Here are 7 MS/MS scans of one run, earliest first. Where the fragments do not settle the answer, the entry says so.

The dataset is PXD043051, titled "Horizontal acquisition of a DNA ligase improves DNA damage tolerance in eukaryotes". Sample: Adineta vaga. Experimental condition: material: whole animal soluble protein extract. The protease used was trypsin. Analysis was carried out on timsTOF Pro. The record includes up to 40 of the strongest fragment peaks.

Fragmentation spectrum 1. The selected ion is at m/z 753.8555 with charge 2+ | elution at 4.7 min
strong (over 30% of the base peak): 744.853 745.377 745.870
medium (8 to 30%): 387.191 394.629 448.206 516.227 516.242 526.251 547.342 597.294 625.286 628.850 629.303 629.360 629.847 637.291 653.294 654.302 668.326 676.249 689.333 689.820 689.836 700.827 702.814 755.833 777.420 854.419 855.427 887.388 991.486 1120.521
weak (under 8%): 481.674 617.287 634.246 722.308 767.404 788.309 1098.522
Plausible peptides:
1. EKEEHSIGAYESK - likely, 75%
2. none of these - unlikely, 25%
Marked peaks: {"387.191": "b3", "516.227": "b4", "526.251": "y4", "597.294": "y5", "625.286": "y11(2+)", "637.291": "b11(2+)", "653.294": "b5", "654.302": "y6", "689.333": "y12(2+)", "689.836": "y12(2+)+i", "722.308": "b6-18", "744.853": "precursor-18(2+)", "767.404": "y7", "854.419": "y8", "991.486": "y9", "1120.521": "y10"}

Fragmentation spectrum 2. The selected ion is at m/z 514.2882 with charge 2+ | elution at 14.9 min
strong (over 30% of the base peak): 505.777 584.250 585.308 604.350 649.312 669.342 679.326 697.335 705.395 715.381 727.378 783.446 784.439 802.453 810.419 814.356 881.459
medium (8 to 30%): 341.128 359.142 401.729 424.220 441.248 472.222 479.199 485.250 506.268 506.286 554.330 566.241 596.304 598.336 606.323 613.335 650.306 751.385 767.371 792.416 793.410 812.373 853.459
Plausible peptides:
1. D(-18.01)KPTC(+57.02)ILAK - probable, 90%
Monoisotopic mass: 1026.5532 Da | Share of listed intensity explained: 61% | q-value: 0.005
Marked peaks: {"341.128": "internal PTC(+57.02)-18", "359.142": "internal PTC(+57.02)", "401.729": "y7(2+)", "424.220": "b4", "472.222": "internal PTC(+57.02)I", "505.777": "precursor-17(2+)", "566.241": "b5-18", "584.250": "b5", "585.308": "internal PTC(+57.02)IL", "604.350": "y5", "669.342": "a6", "679.326": "b6-18", "697.335": "b6", "705.395": "y6", "784.439": "y7-18", "792.416": "b7-18", "802.453": "y7", "810.419": "b7", "853.459": "a8", "881.459": "b8"}

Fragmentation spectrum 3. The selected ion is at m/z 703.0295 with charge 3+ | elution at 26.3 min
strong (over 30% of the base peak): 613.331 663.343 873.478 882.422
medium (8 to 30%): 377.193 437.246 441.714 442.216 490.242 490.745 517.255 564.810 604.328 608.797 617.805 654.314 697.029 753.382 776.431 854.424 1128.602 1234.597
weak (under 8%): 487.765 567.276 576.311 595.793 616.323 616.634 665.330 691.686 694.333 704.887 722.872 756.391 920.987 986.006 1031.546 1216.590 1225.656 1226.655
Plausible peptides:
1. HELHHVEPPGTPLST(+27.99)TQAK - possible, 40%
2. HELHHVEPPGTPLSTT(+27.99)QAK - unlikely, 35%
3. HELHHVEPPGTPLS(+27.99)TTQAK - unlikely, 10%
Marked peaks, taking the likeliest candidate: {"377.193": "b6(2+)", "437.246": "y8(2+)", "441.714": "b7(2+)", "442.216": "b7(2+)+i", "487.765": "y9(2+)", "490.242": "b8(2+)", "517.255": "b4", "564.810": "y11(2+)", "567.276": "b10(2+)", "576.311": "y5", "604.328": "y12-18(2+)", "608.797": "b11-18(2+)", "613.331": "y12(2+)", "617.805": "b11(2+)", "654.314": "b5", "663.343": "y6", "697.029": "precursor-18(3+)", "722.872": "b13(2+)", "753.382": "b6", "776.431": "y7", "873.478": "y8", "882.422": "b7", "920.987": "y17(2+)", "1031.546": "y10", "1128.602": "y11", "1216.590": "b11-18", "1225.656": "y12", "1226.655": "y12+i", "1234.597": "b11"}

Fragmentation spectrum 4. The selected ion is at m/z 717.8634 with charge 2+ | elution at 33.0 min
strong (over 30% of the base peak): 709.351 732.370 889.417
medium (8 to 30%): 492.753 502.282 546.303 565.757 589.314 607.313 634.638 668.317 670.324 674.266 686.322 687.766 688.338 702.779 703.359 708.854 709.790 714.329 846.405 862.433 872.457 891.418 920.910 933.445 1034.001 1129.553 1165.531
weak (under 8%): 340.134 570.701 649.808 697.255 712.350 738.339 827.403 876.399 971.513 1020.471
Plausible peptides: no peptide assigned

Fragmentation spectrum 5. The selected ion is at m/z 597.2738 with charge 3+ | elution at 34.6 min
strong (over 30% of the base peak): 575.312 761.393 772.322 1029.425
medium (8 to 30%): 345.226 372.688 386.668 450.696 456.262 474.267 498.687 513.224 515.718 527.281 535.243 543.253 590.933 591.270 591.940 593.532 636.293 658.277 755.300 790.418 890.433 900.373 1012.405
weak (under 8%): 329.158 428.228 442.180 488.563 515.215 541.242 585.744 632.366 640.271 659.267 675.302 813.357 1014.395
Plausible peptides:
1. VRGDGD(+57.02)DQEWTEIGR - unlikely, 35%
2. VRGDGDD(+57.02)QEWTEIGR - unlikely, 15%
3. (+57.02)-VRGDGDDQEWTEIGR - unlikely, 15%
4. VRGD(+57.02)GDDQEWTEIGR - unlikely, 5%
5. none of these - unlikely, 30%
Marked peaks, taking the likeliest candidate: {"329.158": "b6(2+)", "345.226": "y3", "372.688": "y6-17(2+)", "386.668": "b7(2+)", "428.228": "b4", "442.180": "b8-17(2+)", "450.696": "b8(2+)", "456.262": "y4-18", "474.267": "y4", "515.215": "b9(2+)", "575.312": "y5", "591.270": "precursor-18(3+)", "640.271": "b6-17", "755.300": "b7-17", "761.393": "y6", "772.322": "b7", "890.433": "y7", "900.373": "b8", "1012.405": "b9-17", "1029.425": "b9"}

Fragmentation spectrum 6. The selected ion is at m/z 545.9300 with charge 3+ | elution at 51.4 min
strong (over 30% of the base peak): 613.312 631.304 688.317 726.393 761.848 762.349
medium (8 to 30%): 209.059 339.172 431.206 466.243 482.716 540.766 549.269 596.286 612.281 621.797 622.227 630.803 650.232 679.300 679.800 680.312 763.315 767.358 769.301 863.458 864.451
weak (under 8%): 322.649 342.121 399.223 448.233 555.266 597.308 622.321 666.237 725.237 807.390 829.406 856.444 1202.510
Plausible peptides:
1. LFDYD(-18.01)HHIFQYR - probable, 90%
Monoisotopic mass: 1634.7630 Da | Share of listed intensity explained: 67% | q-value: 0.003
Marked peaks: {"448.233": "y3-18", "466.243": "y3", "549.269": "y8(2+)", "596.286": "y4-17", "613.312": "y4", "621.797": "y9-18(2+)", "630.803": "y9(2+)", "631.304": "y9(2+)+i", "679.800": "y10-17(2+)", "688.317": "y10(2+)", "726.393": "y5", "761.848": "y11(2+)", "762.349": "y11(2+)+i", "863.458": "y6"}

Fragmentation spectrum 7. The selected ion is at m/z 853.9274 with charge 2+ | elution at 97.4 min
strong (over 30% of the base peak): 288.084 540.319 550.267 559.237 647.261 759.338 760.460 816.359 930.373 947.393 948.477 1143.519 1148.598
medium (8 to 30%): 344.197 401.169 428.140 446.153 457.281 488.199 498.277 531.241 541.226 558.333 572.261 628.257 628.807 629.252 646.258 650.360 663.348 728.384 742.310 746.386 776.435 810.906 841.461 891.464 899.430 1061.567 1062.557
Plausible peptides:
1. IC(+57.02)EENLGMPVIFTLA - probable, 90%
Monoisotopic mass: 1705.8419 Da | Share of listed intensity explained: 34% | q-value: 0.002
Marked peaks: {"457.281": "internal PVIF", "558.333": "internal PVIFT", "646.258": "b5", "742.310": "b6-17", "759.338": "b6", "760.460": "y7", "816.359": "b7", "930.373": "b8-17", "947.393": "b8", "1143.519": "b10"}